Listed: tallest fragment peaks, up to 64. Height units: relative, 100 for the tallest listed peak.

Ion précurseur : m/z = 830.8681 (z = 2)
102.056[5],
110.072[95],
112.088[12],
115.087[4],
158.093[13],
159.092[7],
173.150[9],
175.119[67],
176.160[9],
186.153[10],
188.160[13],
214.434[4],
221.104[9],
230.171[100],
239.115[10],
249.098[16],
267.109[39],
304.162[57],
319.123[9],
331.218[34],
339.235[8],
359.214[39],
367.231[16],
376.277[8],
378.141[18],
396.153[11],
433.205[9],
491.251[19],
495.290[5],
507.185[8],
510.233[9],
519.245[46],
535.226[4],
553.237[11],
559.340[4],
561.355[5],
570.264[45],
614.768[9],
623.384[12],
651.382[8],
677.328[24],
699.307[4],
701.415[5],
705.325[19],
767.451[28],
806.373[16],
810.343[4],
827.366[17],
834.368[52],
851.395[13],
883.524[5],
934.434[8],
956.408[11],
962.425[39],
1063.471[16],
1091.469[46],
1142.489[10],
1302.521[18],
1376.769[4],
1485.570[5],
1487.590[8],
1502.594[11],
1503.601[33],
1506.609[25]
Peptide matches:
1) [+229.1629]-EC[+57.0215]WEQEHEER | 0.99
Modified residues: a TMT 6/10/11-plex tag on the N-terminus and carbamidomethylation on C2; Molecular formula: C66[13C]4H102N19[15N]O25S; Precursor mass error: +4.0 ppm; Matched intensity: 76%; Bond coverage: 9 of 9; Taxon: Mus musculus; Neutral mass: 1659.722 Da
Fragment ions: imm E 102.056 | imm H 110.072 | imm R-NH3 112.088 | y1-NH3 158.093 | imm W 159.092 | y1 175.119 | intact tag 230.171 | internal EH-CO 239.115 | internal EH-H2O 249.098 | internal EH 267.109 | y2 304.162 | a1 331.218 | b1 359.214 | internal EHE-H2O 378.141 | internal EHE 396.153 | y3 433.205 | a2 491.251 | b2 519.245 | y4-NH3 553.237 | y4 570.264 | b7^2+ 614.768 | a3 677.328 | y5 699.307 | b3 705.325 | a4 806.373 | y6-NH3 810.343 | y6 827.366 | b4 834.368 | a5 934.434 | y7 956.408 | b5 962.425 | a6 1063.471 | b6 1091.469 | y8 1142.489 | y9 1302.521

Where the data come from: Organism of origin: Mus musculus. Sample conditions: material: skeletal muscle. Cleavage enzyme: trypsin. The instrument was Q Exactive HF.